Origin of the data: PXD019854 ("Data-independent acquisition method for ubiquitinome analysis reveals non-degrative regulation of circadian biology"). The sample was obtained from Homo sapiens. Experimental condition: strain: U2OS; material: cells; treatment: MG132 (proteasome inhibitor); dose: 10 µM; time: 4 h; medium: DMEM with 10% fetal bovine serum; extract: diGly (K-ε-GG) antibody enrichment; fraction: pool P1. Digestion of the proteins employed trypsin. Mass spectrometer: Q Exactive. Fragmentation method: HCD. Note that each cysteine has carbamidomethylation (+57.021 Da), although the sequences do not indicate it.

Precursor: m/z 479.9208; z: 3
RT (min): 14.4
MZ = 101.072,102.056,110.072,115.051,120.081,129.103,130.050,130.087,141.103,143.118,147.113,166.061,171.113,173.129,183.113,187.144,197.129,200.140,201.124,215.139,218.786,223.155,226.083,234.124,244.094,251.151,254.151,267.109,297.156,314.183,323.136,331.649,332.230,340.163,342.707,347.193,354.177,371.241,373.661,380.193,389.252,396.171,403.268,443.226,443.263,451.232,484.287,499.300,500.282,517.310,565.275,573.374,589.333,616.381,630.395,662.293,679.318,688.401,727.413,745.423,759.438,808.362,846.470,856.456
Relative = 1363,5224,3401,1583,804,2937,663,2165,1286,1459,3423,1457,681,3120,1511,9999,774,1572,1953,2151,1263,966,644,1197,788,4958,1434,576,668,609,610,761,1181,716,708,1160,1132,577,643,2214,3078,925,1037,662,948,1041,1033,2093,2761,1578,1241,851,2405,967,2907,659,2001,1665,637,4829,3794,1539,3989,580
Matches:
1. LHEANNELQK[GG]K (99%)
PTMs: a diglycine remnant of ubiquitin on K10
Formula: C60H100N20O21
Theoretical neutral mass: 1436.7372 Da
Intensity explained: 47%
Bond coverage: 9 of 10
Protein: Protein Hook homolog 3 (HOOK3, Q86VS8)
Position in protein: 555-565
Protein's organism: Homo sapiens
Precursor neutral mass: 1436.741 Da
Matched peaks:
101.072: Imm-Q
102.056: Imm-E
110.072: Imm-H
129.103: y1-H2O+
130.087: y1-NH3+
147.113: y1+
223.155: a2+
251.151: b2+
331.649: b6-NH3++
340.163: b6++
371.241: y2-H2O+
380.193: b3+
389.252: y2+
396.171: b7-NH3++
451.232: b4+
484.287: int. LQK[GG]
499.300: y3-H2O+
500.282: y3-NH3+
517.310: y3+
565.275: b5+
630.395: y4+
662.293: b6-NH3+
679.318: b6+
759.438: y5+
808.362: b7+
856.456: y6-NH3+